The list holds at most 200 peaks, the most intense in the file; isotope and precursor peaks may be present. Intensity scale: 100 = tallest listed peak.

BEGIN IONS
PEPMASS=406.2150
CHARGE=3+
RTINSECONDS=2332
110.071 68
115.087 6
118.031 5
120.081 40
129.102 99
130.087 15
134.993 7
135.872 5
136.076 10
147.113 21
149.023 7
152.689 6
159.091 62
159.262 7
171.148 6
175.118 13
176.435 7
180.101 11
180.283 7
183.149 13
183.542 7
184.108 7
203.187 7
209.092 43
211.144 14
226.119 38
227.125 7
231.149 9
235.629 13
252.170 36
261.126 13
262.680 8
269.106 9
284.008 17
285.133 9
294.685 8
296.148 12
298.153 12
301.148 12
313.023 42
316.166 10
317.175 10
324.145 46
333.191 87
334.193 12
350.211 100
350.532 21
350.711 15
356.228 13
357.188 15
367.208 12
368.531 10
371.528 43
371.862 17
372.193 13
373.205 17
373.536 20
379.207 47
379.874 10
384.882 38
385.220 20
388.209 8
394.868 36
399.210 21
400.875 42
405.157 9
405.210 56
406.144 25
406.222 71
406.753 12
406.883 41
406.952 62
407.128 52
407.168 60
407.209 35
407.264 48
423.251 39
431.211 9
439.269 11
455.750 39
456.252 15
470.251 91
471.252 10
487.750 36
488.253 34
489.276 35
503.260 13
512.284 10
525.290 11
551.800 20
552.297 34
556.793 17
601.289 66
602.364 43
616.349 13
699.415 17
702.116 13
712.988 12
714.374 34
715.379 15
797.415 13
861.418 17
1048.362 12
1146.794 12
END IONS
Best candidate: NKLM[Oxidation]IMHWK
Certainty: confident
Modified residues: oxidation on M4 | Chemical formula: C55H89N15O12S2 | Organism: Homo sapiens | Neutral mass: 1215.623 Da
Assignments: 129.102 y1-H2O; 470.251 y3; 333.191 y2; 110.071 H immonium; 601.289 y4; 159.091 W immonium; 455.750 y7-CH4SO++; 384.882 p-CH4SO+++; 226.119 b2-NH3; 487.750 y7++; 714.374 y5; 488.253 y7++ 13C; 147.113 y1; 399.210 y6-CH4SO++; 385.220 p-CH4SO+++ 13C; 551.800 y8++; 861.418 y6; 456.252 y7-CH4SO++ 13C; 715.379 y5 13C; 130.087 y1-NH3; 797.415 y6-CH4SO; 356.228 b3; 503.260 b4; 235.629 y3++; 616.349 b5; 334.193 y2 13C; 301.148 y4++; 439.269 b4-CH4SO; 471.252 y3 13C; 316.166 y2-NH3; 431.211 y6++

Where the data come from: Species sampled: Homo sapiens. The digestion used trypsin. The experiment used HCD for fragmentation.